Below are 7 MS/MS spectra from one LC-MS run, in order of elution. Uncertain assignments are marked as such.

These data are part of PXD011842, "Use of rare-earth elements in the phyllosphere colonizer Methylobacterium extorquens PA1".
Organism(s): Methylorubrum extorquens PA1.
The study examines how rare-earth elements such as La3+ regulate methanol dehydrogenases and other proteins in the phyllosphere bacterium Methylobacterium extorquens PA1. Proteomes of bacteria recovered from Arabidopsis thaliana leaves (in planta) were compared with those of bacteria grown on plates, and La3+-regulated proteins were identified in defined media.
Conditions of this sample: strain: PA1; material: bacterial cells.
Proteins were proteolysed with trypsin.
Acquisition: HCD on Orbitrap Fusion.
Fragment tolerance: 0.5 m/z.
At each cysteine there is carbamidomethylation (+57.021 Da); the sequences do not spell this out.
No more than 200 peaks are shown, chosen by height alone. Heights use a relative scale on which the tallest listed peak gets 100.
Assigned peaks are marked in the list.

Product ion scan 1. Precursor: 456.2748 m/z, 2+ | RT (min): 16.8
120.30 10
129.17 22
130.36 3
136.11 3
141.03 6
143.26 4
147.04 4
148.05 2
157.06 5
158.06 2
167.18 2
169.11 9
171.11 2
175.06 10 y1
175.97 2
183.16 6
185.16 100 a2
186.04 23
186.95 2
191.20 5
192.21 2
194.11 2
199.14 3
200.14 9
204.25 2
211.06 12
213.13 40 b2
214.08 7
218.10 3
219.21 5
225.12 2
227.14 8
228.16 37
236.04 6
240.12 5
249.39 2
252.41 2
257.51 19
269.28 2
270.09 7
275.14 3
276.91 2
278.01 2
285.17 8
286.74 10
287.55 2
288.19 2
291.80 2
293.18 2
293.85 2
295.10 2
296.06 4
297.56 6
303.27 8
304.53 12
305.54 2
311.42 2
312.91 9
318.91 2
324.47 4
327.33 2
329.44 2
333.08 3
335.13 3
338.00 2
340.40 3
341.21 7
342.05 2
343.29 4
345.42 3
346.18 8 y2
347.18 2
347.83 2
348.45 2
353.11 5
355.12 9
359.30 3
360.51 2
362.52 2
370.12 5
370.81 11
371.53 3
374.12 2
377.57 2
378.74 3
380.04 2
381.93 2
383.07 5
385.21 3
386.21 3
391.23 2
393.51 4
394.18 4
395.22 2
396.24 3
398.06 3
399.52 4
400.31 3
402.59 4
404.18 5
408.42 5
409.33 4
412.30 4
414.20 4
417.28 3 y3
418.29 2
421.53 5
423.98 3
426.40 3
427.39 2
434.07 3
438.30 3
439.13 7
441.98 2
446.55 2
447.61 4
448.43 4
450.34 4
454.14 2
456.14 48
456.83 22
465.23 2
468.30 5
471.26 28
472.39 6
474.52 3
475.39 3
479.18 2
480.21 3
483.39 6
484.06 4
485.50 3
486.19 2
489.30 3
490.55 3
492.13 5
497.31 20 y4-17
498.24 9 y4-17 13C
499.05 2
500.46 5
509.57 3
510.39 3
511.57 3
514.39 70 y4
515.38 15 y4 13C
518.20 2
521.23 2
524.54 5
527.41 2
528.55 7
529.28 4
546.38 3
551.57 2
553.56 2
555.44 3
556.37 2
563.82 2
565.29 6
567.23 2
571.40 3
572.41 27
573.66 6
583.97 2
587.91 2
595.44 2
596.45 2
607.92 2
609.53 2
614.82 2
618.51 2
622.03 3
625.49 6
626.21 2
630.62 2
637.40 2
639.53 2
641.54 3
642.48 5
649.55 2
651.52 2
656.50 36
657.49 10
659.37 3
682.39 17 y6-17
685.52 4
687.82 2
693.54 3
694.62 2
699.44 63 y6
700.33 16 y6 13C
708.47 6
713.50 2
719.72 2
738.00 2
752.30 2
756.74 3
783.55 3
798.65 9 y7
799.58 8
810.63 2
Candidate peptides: {"LVGQPAK[Carbamyl]R": "90%"}
Formula: C39H70N14O11
Precursor mass error: +0.2 ppm

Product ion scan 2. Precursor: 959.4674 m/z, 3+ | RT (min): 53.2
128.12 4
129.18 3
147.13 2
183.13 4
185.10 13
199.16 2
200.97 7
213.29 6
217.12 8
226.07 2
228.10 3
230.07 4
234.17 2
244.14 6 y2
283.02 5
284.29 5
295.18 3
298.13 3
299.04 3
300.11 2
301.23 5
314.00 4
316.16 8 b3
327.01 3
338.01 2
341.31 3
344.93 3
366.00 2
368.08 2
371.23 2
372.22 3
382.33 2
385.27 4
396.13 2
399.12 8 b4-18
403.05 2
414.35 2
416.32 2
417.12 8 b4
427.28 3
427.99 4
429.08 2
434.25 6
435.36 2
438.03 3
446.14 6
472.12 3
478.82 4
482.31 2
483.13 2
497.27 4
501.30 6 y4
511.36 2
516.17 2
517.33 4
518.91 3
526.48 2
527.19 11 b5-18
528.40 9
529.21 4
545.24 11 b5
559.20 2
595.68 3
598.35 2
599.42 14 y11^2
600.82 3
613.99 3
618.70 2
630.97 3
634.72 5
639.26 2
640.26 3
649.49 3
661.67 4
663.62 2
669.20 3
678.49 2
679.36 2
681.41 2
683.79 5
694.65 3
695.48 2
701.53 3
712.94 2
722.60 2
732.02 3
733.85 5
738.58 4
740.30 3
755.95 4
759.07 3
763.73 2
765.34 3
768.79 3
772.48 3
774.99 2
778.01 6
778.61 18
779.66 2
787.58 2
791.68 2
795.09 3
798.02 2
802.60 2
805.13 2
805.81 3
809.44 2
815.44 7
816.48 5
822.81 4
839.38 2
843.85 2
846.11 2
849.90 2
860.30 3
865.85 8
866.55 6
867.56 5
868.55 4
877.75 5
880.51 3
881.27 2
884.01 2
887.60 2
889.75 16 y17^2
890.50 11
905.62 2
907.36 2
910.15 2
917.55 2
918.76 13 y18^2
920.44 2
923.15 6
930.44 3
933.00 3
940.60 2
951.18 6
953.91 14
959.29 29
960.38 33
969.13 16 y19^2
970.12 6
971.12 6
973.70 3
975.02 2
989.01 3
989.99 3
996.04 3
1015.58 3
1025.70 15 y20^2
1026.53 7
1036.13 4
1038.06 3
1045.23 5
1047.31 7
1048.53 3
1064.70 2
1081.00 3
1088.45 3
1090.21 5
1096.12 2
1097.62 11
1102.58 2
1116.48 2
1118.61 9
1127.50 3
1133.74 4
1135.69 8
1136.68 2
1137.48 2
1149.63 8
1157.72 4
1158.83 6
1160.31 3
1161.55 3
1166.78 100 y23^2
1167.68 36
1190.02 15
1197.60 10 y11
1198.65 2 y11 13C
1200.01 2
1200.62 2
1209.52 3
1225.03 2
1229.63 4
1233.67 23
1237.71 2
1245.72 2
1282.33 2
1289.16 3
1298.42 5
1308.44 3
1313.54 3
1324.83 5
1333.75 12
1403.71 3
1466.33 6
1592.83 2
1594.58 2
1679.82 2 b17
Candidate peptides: {"VTDTQPGQLTGPTNGPN[Deamidated]GPRADAEWAPK": "90%", "VTDTQPGQLTGPTN[Deamidated]GPNGPRADAEWAPK": "5%"}
Formula: C123H190N36O44
Precursor mass error: +2.3 ppm

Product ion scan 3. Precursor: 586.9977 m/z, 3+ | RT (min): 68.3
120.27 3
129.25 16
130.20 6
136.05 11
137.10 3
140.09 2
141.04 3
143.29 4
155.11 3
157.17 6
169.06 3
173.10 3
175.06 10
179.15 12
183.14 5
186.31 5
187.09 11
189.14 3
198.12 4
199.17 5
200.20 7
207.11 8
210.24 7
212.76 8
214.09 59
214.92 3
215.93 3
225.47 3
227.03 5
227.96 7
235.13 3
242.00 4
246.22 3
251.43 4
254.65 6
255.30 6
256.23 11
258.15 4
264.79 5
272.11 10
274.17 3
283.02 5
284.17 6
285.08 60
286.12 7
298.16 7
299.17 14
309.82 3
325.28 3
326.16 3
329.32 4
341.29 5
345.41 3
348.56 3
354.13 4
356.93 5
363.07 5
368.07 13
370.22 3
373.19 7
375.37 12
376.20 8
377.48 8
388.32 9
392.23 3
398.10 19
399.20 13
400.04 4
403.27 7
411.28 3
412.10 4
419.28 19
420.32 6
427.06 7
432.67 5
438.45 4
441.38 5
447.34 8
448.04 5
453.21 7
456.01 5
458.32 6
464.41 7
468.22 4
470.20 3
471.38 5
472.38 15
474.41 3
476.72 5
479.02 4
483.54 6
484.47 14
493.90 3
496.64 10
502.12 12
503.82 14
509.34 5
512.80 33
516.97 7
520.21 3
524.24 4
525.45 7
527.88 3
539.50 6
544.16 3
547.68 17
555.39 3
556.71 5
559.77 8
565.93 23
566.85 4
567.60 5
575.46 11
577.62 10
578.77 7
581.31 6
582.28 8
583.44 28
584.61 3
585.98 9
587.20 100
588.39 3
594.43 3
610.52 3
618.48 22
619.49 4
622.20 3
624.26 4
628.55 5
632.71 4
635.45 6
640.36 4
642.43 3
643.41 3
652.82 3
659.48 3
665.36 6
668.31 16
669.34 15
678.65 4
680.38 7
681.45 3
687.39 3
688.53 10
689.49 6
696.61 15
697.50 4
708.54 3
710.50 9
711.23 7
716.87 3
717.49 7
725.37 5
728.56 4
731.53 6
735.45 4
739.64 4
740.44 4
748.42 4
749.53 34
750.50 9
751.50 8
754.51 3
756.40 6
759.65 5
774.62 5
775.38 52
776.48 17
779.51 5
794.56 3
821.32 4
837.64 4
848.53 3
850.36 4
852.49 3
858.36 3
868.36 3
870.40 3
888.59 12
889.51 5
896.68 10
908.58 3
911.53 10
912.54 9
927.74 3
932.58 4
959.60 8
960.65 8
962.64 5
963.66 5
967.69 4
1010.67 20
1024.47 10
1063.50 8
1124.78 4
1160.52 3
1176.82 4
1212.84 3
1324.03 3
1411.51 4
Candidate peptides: no peptide assigned

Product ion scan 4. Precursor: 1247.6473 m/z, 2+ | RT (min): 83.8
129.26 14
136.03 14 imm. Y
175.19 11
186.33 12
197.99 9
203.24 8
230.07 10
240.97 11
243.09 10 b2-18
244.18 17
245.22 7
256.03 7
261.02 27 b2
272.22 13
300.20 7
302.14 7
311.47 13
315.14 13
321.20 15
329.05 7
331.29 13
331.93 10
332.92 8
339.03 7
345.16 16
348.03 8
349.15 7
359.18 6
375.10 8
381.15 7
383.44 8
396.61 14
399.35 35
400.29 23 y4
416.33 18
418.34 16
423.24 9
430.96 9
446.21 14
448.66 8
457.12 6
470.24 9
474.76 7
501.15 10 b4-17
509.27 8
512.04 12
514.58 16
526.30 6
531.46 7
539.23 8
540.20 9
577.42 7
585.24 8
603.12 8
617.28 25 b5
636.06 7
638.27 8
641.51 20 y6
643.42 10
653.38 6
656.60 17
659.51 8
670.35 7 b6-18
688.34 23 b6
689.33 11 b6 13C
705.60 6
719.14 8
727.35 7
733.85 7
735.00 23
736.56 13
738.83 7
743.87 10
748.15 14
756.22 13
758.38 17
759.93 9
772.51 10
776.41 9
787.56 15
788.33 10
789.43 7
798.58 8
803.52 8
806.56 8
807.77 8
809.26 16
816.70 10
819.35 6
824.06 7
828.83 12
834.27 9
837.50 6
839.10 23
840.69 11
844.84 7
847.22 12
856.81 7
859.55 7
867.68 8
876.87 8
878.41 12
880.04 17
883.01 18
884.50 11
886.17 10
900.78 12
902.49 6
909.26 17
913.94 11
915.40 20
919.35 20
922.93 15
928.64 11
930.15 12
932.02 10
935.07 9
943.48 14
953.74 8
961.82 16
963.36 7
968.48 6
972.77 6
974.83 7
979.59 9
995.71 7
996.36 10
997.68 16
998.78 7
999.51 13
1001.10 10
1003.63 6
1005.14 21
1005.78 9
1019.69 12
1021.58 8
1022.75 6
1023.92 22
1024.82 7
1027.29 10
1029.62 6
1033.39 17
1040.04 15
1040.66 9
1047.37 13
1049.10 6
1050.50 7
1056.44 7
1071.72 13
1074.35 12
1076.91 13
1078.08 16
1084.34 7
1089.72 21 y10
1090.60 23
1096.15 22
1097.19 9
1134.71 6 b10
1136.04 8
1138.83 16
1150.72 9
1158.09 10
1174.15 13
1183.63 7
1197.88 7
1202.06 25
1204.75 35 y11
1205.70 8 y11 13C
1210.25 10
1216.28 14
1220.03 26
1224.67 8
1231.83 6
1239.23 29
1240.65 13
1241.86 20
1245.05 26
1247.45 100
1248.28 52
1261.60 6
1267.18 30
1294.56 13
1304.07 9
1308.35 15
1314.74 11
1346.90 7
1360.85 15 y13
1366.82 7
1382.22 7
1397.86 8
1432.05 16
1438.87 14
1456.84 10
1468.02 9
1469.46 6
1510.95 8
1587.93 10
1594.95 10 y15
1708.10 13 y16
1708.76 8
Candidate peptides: {"MEEQVAVIYAGVN[Deamidated]GYLDKLPVGK": "95%"}
Formula: C113H180N26O35S
Precursor mass error: -1.0 ppm

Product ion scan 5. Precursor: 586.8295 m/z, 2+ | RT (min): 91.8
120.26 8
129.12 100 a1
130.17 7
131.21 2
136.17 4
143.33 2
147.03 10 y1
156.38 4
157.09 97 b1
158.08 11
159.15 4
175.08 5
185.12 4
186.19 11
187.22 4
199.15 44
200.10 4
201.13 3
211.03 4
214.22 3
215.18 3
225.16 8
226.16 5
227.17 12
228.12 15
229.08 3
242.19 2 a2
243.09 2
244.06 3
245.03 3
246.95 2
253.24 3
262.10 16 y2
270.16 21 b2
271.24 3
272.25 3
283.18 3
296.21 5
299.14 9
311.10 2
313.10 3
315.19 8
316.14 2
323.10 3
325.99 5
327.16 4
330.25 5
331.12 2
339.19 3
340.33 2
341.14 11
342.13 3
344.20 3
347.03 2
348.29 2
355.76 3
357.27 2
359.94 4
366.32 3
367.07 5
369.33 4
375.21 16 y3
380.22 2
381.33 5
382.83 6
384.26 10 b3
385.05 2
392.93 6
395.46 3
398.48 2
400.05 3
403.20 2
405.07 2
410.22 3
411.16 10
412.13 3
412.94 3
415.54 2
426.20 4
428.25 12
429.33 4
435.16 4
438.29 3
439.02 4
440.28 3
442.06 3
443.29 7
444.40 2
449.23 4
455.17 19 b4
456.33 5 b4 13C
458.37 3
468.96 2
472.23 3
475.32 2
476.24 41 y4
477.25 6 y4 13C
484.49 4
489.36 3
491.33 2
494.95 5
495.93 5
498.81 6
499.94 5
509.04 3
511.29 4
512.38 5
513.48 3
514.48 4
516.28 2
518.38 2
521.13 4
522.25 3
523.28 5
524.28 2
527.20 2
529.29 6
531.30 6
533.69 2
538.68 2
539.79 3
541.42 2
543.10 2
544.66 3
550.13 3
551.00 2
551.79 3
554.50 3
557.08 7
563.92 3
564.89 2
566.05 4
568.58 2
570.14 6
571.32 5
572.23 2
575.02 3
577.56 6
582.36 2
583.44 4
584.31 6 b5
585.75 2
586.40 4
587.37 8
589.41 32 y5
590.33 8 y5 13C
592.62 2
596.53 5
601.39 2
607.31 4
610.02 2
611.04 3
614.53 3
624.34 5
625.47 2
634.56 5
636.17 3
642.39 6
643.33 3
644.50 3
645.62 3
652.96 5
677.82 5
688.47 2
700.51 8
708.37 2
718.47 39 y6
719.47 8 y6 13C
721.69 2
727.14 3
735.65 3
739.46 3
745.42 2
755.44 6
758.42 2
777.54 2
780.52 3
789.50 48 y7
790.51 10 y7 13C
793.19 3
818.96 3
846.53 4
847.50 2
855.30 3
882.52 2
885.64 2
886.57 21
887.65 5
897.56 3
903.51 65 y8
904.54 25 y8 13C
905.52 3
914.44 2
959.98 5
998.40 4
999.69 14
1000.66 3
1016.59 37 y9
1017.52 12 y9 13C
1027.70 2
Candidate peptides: {"[Carbamyl]-LLNAEITLDK": "90%"}
Formula: C51H89N13O18
Precursor mass error: -0.3 ppm

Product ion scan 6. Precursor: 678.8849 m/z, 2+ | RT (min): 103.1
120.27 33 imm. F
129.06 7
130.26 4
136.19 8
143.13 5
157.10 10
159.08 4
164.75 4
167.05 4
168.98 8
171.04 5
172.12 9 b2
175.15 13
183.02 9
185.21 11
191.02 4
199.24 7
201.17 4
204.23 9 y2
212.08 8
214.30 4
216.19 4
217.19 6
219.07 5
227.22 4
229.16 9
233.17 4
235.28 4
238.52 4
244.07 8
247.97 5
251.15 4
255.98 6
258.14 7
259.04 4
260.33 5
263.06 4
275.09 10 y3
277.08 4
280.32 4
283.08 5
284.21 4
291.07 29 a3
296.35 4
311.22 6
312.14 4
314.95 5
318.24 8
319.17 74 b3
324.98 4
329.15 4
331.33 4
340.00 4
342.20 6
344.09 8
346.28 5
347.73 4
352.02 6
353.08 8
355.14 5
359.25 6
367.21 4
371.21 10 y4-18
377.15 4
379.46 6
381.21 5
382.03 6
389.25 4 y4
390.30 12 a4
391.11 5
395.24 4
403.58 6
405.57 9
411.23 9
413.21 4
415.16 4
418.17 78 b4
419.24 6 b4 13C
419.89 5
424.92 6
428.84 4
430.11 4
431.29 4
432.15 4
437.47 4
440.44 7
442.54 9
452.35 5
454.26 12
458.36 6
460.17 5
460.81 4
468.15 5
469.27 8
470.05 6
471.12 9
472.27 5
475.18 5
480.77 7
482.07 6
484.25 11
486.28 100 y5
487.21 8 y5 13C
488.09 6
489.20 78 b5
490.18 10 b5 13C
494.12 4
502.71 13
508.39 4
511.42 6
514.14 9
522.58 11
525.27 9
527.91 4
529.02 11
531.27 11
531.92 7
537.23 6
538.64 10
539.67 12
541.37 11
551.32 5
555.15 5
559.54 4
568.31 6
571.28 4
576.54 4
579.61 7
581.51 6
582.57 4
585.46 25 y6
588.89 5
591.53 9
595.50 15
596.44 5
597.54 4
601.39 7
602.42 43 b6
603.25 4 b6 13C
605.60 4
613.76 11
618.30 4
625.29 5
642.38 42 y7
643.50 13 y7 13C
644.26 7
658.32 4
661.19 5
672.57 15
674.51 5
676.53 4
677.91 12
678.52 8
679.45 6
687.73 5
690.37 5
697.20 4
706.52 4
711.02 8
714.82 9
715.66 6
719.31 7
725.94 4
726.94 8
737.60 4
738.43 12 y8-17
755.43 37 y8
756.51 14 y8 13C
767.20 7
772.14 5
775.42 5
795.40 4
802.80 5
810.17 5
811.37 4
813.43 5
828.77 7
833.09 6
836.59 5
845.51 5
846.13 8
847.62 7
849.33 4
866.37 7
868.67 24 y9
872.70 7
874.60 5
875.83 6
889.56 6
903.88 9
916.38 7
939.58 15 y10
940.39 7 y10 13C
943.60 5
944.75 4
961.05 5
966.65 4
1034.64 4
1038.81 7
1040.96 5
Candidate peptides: {"[Carbamyl]-AGFVALIGVPNAGK": "90%"}
Formula: C62H101N17O17
Precursor mass error: -0.7 ppm

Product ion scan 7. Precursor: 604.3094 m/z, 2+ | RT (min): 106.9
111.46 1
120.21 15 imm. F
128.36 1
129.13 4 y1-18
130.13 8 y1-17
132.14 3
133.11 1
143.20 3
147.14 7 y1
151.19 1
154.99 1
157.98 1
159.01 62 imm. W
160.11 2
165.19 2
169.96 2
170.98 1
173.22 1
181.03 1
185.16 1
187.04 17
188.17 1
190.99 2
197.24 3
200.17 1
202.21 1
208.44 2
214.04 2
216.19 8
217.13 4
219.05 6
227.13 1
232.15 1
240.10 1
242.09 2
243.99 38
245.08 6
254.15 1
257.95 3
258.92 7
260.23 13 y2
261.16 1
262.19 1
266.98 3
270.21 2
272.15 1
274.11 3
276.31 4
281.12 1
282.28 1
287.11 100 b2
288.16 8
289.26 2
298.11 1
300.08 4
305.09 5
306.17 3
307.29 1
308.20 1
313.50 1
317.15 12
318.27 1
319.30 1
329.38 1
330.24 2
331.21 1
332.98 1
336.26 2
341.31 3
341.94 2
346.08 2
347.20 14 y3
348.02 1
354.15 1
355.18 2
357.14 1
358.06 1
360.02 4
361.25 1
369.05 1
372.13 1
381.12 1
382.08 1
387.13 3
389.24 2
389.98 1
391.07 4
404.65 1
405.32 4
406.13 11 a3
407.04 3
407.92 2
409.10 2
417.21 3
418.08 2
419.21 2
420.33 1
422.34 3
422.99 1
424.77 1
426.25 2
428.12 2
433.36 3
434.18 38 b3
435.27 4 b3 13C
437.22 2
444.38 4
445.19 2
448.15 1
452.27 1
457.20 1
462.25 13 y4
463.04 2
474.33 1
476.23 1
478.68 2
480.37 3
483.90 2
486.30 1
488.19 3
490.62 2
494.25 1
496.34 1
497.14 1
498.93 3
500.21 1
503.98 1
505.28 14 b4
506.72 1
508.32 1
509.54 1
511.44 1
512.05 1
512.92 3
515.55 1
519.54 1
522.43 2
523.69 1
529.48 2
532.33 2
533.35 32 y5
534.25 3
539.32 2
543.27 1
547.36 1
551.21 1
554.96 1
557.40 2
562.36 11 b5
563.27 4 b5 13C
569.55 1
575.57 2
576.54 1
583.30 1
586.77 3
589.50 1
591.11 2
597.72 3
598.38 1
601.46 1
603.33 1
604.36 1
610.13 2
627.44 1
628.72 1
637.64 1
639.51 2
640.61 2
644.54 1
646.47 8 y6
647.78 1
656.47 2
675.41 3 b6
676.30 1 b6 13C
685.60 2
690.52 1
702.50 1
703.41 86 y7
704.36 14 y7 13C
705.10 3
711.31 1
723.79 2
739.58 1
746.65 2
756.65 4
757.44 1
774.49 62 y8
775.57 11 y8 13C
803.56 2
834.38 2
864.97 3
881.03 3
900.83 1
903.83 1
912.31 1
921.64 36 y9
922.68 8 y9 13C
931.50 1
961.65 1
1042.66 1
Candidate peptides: {"[Carbamyl]-GWFAGLADSIK": "85%"}
Formula: C56H82N14O16
Precursor mass error: +0.8 ppm